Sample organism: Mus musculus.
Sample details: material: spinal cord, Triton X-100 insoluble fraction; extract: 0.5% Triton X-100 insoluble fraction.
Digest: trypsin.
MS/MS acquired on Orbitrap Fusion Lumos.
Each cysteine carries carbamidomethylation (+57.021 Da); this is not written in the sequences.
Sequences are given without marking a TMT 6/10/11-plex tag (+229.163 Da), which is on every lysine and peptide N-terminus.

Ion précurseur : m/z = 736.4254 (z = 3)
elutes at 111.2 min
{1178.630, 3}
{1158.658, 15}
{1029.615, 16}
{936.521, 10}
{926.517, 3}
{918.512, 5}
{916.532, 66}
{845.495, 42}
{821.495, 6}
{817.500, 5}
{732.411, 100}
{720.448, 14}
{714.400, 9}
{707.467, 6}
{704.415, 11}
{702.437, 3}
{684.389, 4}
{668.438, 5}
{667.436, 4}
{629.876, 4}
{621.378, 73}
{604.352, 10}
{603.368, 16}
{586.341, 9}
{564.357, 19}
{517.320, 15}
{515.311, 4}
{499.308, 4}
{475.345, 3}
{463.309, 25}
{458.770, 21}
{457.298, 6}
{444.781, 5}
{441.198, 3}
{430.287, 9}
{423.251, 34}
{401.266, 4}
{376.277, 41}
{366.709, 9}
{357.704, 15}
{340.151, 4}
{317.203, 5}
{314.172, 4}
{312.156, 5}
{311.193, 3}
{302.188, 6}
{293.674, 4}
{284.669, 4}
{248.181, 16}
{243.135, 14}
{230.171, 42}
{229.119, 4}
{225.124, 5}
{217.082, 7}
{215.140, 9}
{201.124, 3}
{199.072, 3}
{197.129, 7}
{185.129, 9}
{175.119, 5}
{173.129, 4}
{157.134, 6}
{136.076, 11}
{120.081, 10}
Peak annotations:
y1	376.277
y2	463.309
y3	564.357
y4	621.378
y4(2+)	311.193
y5	720.448
y6	821.495
y7	936.521
b1	317.203
b2	430.287
b3	517.320
b4	604.352
b5	732.411
b6	845.495
b7	916.532
b8	1029.615
b9	1158.658
y4-H2O	603.368
y4-H2O(2+)	302.188
y5-H2O	702.437
y7-H2O	918.512
b3-H2O	499.308
b4-H2O	586.341
b5-H2O	714.400
a5	704.415
a6	817.500
int(LA-CO)	157.134
int(LS-CO)	173.129
int(LA)	185.129
int(DT-H2O)	199.072
int(LS)	201.124
int(LE-CO)	215.140
int(DT)	217.082
int(LE-H2O)	225.124
int(LD)	229.119
int(LE)	243.135
int(ALE)	314.172
whole tag	230.171
Leading candidate: SLSSQLALELDTVGTSK
Match probability: 0.99
Mods: only the fixed ones
Molecular formula: C90[13C]8H169N21[15N]2O33
Calculated monoisotopic mass: 2206.2462 Da
Organism: Mus musculus